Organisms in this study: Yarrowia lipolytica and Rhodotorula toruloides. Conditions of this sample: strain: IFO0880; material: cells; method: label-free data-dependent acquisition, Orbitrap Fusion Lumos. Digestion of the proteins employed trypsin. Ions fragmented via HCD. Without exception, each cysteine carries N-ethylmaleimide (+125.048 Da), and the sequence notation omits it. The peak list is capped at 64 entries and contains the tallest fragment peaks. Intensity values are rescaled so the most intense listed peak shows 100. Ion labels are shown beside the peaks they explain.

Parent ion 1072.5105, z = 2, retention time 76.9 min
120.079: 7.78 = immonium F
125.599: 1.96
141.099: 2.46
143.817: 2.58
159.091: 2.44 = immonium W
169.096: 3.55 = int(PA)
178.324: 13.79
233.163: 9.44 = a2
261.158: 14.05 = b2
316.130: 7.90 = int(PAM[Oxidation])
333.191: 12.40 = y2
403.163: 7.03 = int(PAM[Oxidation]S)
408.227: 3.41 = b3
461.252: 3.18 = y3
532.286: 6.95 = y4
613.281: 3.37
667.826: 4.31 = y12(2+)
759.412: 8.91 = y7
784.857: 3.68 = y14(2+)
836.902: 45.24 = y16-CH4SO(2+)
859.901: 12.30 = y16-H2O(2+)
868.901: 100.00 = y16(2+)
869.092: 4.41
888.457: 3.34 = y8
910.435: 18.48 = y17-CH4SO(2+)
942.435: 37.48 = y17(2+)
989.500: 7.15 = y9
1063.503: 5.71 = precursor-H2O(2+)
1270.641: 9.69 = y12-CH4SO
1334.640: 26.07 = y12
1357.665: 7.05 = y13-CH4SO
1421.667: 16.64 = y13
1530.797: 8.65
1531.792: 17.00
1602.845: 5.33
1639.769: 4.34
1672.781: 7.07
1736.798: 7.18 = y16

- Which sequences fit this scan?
    FLFPAM[Oxidation]SPTM[Oxidation]TEGGIAQWK	almost certain

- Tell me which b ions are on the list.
  b2 and b3.